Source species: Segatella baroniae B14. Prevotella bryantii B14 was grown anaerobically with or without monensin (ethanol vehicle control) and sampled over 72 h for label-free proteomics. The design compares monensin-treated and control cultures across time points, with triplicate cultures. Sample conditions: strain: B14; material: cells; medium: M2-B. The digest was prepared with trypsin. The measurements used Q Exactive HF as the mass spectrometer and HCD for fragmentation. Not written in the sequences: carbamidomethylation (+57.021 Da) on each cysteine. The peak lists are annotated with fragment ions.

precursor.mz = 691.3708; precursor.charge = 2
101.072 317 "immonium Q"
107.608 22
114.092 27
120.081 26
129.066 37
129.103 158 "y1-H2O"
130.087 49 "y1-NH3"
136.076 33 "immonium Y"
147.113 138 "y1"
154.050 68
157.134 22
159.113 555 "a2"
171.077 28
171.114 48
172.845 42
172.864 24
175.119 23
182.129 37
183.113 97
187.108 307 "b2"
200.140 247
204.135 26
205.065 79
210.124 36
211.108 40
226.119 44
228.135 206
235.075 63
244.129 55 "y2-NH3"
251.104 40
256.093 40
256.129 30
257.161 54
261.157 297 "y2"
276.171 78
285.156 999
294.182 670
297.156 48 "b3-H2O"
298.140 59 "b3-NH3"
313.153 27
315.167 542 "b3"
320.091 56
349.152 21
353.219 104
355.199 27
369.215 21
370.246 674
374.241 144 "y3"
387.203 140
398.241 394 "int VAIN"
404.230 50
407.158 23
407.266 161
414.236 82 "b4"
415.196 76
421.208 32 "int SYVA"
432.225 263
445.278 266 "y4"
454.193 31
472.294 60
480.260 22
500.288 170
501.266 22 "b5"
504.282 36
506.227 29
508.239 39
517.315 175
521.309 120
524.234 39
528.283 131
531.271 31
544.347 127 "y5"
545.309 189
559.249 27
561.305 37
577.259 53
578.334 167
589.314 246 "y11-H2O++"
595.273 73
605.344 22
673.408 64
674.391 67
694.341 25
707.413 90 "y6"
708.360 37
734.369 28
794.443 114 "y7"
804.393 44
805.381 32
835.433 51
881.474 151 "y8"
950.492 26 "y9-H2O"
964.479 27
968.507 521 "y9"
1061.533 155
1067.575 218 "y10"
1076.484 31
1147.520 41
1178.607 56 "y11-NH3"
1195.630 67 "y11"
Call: SVQVSSSYVAINK
Probability: 99%
Other candidates: none in contention
Chemical formula: C60H100N16O21
Precursor error: +1.6 ppm
Share of listed intensity explained: 43%
Bond coverage: 11 of 12
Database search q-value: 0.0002
Order taken from the database: S1-V2